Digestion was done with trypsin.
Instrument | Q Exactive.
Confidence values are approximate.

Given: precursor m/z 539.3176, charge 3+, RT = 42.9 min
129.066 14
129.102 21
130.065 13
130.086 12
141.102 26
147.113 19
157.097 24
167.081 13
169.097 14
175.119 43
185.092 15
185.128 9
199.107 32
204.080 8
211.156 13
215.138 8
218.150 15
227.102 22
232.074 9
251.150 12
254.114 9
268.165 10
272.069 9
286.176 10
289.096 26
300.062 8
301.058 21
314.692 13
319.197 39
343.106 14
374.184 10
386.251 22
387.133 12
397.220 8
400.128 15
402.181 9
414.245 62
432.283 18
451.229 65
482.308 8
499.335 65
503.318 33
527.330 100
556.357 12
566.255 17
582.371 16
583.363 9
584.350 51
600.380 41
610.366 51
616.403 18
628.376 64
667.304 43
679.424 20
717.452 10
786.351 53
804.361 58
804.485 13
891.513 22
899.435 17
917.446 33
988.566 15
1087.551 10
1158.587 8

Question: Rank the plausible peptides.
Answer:
#1 RVSALTPSSTLAITAK, confident

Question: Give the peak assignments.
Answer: 147.11 [y1], 218.15 [y2], 319.20 [y3], 432.28 [y4], 503.32 [y5], 616.40 [y6], 717.45 [y7], 804.49 [y8], 891.51 [y9], 988.57 [y10], 414.25 [b4], 527.33 [b5], 628.38 [b6], 314.69 [b6(2+)], 129.10 [y1-H2O], 130.09 [y1-NH3], 397.22 [b4-NH3], 610.37 [b6-H2O], 386.25 [a4], 499.34 [a5], 600.38 [a6], 268.17 [internal ALT-H2O], 286.18 [internal ALT]

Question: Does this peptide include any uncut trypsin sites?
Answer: Missed cleavage count: 1; located after R1.

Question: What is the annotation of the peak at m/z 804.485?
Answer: It is y8 at m/z 804.485: the last 8 residues (STLAITAK), charge 1+.

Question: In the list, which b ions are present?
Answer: b4, b5 and b6.

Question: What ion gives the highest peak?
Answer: Assignment for m/z 527.330: b5, i.e. the first 5 residues (RVSAL), charge 1+.